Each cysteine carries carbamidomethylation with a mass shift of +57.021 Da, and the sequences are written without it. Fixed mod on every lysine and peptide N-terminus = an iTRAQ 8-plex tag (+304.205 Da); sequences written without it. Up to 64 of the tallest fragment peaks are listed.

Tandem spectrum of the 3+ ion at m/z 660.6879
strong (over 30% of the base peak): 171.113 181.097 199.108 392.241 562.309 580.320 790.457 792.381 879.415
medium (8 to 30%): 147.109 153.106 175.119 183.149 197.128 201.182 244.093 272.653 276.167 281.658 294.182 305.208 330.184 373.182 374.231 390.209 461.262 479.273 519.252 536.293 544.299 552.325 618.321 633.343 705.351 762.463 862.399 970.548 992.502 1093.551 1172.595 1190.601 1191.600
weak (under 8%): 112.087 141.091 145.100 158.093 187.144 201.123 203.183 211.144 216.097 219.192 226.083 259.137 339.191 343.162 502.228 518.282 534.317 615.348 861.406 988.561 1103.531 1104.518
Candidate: SSTPLPTISSSVENTR
Confidence in the match: very high, 99%
Not ruled out: none found
Modified residues: only the fixed ones
Elemental formula: C76[13C]7H142N23[15N]O31
Precursor mass error: -3.0 ppm
Bonds covered: 14 of 15
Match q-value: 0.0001
Protein match: Thymopoietin (TMPO, A0A452E7H8)
Organism: Capra hircus
Fragment annotation:
R-NH3 immonium: 112.087
y1-NH3: 158.093
int(TP-CO): 171.113
y1: 175.119
int(TP-H2O): 181.097
int(PL-CO): 183.149
int(TP): 199.108
int(IS): 201.123
int(PL): 211.144
int(NT): 216.097
int(EN-H2O): 226.083
int(EN): 244.093
y2-NH3: 259.137
y2: 276.167
int(VEN): 343.162
y3-NH3: 373.182
y3: 390.209
b1: 392.241
b2-H2O: 461.262
b2: 479.273
y4-NH3: 502.228
y4: 519.252
a3: 552.325
b3-H2O: 562.309
b3: 580.320
y5: 618.321
y6: 705.351
a5: 762.463
b5: 790.457
y7: 792.381
y8-H2O: 861.406
y8: 879.415
b7-H2O: 970.548
b7: 988.561
y9: 992.502
y10: 1093.551
y11-H2O: 1172.595
y11: 1190.601
y11 isotope: 1191.600

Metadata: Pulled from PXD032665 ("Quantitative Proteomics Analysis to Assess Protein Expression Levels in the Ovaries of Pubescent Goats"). The biological material was derived from Capra hircus. The sample: strain: Anhui white goat; material: ovary; itraq mix: prepubertal and pubertal ovaries. Enzyme used for proteolysis: trypsin. Spectrometer: Q Exactive HF.